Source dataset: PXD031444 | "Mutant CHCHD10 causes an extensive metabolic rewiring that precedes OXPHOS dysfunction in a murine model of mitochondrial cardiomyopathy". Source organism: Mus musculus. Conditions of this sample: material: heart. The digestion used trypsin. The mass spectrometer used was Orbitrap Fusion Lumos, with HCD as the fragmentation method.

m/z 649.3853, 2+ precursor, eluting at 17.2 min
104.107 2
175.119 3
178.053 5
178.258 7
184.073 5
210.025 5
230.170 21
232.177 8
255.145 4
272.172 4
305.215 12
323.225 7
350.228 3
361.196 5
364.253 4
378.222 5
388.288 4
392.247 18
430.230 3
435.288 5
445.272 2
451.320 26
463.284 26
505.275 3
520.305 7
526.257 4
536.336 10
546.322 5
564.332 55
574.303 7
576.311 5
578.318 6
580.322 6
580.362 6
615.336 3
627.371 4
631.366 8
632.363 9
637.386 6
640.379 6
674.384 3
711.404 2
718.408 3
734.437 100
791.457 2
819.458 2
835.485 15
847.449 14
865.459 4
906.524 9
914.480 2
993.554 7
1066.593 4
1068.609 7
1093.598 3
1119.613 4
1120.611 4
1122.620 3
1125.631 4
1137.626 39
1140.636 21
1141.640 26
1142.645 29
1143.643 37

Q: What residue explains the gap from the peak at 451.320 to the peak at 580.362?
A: The gap equals 129.042 and corresponds to glutamate (E), which has a residue mass of 129.043.

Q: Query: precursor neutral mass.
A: It comes to 1296.756 Da, via (m/z − 1.00728) × 2.

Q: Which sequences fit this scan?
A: [+304.2071]-SATPGEK[+304.2071] - 99%

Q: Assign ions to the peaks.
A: cleaved tag at 305.215, a1 at 364.253, b1 at 392.247, a2 at 435.288, b2-18 at 445.272, y1 at 451.320, b2 at 463.284, a3 at 536.336, b3-18 at 546.322, b3 at 564.332, y2 at 580.362, y3 at 637.386, precursor-18^2 at 640.379, b5 at 718.408, y4 at 734.437, a6 at 819.458, y5 at 835.485, b6 at 847.449, y6 at 906.524

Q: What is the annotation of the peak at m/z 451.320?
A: Ion y1 is the peak at m/z 451.320: the last residue (K), charge 1+.

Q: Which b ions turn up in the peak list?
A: b1, b2, b3, b5 and b6.

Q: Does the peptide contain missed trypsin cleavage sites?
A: No missed cleavages.

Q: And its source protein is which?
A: Nascent polypeptide-associated complex subunit alpha, muscle-specific form (Naca, P70670), residues 1064 to 1070.